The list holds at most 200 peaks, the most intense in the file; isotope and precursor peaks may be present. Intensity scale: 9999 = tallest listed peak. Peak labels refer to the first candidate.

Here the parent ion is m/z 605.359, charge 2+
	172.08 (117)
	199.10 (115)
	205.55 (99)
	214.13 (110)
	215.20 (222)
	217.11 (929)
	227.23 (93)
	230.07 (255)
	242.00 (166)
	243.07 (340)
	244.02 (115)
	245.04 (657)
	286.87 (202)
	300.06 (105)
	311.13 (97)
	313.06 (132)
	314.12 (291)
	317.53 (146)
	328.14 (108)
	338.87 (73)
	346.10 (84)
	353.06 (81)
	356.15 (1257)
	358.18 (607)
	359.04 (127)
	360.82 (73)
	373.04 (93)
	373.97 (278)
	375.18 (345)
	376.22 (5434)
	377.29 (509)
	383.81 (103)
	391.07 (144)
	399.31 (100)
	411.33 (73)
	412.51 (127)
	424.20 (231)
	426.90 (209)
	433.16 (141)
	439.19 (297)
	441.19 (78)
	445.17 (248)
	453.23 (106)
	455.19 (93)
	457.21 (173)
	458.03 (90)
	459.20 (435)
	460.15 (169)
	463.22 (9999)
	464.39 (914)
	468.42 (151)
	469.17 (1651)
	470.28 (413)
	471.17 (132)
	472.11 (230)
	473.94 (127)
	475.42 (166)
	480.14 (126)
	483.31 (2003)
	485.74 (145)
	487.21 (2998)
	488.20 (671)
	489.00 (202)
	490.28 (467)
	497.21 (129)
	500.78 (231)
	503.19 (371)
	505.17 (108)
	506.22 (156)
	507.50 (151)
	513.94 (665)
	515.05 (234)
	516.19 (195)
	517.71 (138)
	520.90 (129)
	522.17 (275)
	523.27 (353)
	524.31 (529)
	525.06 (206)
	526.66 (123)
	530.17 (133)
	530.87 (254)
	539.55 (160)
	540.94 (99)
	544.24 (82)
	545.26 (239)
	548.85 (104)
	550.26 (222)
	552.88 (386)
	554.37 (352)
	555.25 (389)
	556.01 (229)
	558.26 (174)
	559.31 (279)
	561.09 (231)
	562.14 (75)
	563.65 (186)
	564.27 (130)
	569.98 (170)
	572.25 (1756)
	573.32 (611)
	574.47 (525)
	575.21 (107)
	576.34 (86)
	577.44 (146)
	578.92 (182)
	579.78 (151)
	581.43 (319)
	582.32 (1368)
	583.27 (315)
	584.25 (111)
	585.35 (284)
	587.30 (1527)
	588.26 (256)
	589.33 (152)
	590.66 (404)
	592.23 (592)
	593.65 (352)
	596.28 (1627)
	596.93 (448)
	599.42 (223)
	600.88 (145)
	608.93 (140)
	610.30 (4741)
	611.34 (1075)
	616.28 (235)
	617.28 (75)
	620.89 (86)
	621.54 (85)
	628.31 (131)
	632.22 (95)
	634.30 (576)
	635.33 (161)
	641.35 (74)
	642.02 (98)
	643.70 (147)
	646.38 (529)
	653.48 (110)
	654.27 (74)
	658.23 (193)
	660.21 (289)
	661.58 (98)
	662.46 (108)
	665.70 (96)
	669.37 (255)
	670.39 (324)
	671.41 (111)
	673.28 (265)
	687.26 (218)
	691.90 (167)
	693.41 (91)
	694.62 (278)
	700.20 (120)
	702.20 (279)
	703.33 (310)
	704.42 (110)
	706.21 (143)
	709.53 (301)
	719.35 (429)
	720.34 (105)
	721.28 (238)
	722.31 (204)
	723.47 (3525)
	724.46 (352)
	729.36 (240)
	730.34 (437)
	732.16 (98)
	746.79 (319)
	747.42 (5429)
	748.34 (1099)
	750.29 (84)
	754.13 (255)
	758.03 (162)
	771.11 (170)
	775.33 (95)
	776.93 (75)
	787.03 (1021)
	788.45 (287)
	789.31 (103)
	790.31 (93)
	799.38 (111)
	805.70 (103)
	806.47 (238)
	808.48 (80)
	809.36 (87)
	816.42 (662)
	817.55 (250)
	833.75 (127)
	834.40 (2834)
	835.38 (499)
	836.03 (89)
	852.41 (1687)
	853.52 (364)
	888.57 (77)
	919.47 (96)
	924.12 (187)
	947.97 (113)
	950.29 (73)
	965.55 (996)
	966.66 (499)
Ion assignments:
376.22  y1 +K(+229.16)
463.22  y2 +S
610.30  y3 +F
723.47  y4 +L
852.41  y5 +E
965.55  y6 +L
483.31  y6++
245.04  b2 +MI
487.21  b4 +LE
747.42  b6 +LF
834.40  b7 +S
469.17  b4-H2O
582.32  b5-H2O
729.36  b6-H2O
816.42  b7-H2O
217.11  a2
596.28  prec-H2O++
377.29  y1 isotope
464.39  y2 isotope
470.28  b4-H2O isotope
488.20  b4 isotope
583.27  b5-H2O isotope
611.34  y3 isotope
724.46  y4 isotope
748.34  b6 isotope
817.55  b7-H2O isotope
853.52  y5 isotope
966.66  y6 isotope
Peptide call: MILELFSK(+229.16) [confident]
Modified residues: a TMT 6/10/11-plex tag on K8 | Monoisotopic mass: 1208.7042 Da | Share of listed intensity explained: 58% | Backbone bonds with an ion: 6 of 7 | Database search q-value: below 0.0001 | Source protein: Glutathione S-transferase omega-1 (GSTO1, P78417) | Species: Homo sapiens | Measured neutral mass: 1208.703 Da | Order taken from the database: M1-I2

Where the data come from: Sample origin: Homo sapiens. Sample details: strain: SH-SY5Y; material: cell lysate; extract: streptavidin enrichment of probe-labelled proteins. Peptides were produced with trypsin as the protease. Mass spectrometer: Orbitrap Fusion Lumos. Fragmentation method: CID. The fragment scans are low resolution (about ±0.5 m/z).